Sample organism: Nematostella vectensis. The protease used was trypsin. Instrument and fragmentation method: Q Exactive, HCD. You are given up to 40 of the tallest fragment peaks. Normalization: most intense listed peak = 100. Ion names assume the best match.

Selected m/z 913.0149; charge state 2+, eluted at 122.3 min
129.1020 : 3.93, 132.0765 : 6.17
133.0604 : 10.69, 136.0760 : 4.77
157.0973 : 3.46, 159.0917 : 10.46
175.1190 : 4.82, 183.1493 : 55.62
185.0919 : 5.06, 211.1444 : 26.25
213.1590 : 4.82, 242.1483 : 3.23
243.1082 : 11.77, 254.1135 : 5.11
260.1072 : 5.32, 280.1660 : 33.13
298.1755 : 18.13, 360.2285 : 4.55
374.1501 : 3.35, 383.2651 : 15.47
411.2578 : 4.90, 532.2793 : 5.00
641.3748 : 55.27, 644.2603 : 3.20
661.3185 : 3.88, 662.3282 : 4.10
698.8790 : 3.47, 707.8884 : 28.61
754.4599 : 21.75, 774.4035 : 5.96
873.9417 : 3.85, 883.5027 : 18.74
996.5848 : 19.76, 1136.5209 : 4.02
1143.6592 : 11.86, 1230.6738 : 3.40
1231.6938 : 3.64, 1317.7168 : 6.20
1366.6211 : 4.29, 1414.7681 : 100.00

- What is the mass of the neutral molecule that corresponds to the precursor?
  1824.015 Da, found by subtracting 1.00728 from the m/z and multiplying the difference by 2.

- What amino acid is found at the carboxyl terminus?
  Arginine, i.e. R.

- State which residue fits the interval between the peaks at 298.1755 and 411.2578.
  That is a gap of 113.0823, so it matches leucine or isoleucine (L/I) (residue mass 113.0841).

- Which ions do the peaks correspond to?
  175.1190 -> y1+, 641.3748 -> y6+, 754.4599 -> y7+, 883.5027 -> y8+, 996.5848 -> y9+, 1143.6592 -> y10+, 1230.6738 -> y11+, 1317.7168 -> y12+, 1414.7681 -> y13+, 707.8884 -> y13++, 298.1755 -> b3+, 411.2578 -> b4+, 698.8790 -> y13-H2O++, 280.1660 -> b3-H2O+, 383.2651 -> a4+, 157.0973 -> int. SP-CO, 183.1493 -> int. PI-CO, 185.0919 -> int. SP, 211.1444 -> int. PI, 532.2793 -> int. PSSFL, 661.3185 -> int. PSSFLE

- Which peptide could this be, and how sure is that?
  #1 LSPIPSSFLELPAQAVR	secure

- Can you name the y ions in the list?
  y1, y6, y7, y8, y9, y10, y11, y12 and y13.

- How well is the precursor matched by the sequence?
  Using the theoretical m/z of 913.0145, one obtains an error of +0.4 ppm.

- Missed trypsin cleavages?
  It has none.